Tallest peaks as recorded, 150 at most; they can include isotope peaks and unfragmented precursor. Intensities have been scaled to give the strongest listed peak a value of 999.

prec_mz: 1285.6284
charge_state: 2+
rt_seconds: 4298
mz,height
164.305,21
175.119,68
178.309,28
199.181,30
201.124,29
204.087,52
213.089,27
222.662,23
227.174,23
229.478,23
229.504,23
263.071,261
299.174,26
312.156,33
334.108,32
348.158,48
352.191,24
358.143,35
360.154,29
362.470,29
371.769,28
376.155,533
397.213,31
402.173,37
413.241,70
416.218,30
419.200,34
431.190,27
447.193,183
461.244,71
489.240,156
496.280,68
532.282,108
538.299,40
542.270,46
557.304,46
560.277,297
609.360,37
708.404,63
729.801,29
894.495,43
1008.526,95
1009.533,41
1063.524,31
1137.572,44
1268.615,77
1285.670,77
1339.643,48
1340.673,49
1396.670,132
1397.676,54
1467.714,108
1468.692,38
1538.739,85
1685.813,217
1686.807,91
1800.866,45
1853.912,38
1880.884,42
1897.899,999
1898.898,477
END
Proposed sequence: M[Oxidation]DLIAIPDFAAGAMENWGLVTYR (0.99)
Modified residues: oxidation on M1
Calculated monoisotopic mass: 2569.2345 Da
Bonds covered: 18 of 22
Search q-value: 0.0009
Neutral mass: 2569.242 Da
Order not shown by the fragments: M1-D2, G18-L19, V20-Y22
Ions assigned: 175.119: y1+ | 199.181: internal LI-CO | 201.124: internal VT | 213.089: internal PD | 227.174: internal LI | 263.071: b2+ | 312.156: b3-CH4SO+ | 348.158: a3+ | 358.143: b3-H2O+ | 360.154: internal PDF | 376.155: b3+ | 413.241: internal DLIA | 461.244: a4+ | 489.240: b4+ | 496.280: b5-CH4SO+ | 532.282: a5+ | 538.299: y4+ | 542.270: b5-H2O+ | 560.277: b5+ | 609.360: b6-CH4SO+ | 708.404: y6+ | 894.495: y7+ | 1008.526: y8+ | 1009.533: y8+ isotope | 1137.572: y9+ | 1268.615: y10+ | 1339.643: y11+ | 1396.670: y12+ | 1397.676: y12+ isotope | 1467.714: y13+ | 1538.739: y14+ | 1685.813: y15+ | 1686.807: y15+ isotope | 1800.866: y16+ | 1880.884: y17-NH3+ | 1897.899: y17+ | 1898.898: y17+ isotope

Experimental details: Coral skeleton with tissue was lysed in 5% SDS by brushing and tip sonication, then reduced (DTT), alkylated (CAA) and trypsin-digested on micro S-traps; label-free bottom-up LC-MS/MS on an Orbitrap Fusion Lumos. Sample conditions: organism: Pseudodiploria strigosa; material: coral nubbin (tissue with skeleton). Cleavage enzyme: trypsin. Acquisition was done on Orbitrap Fusion Lumos.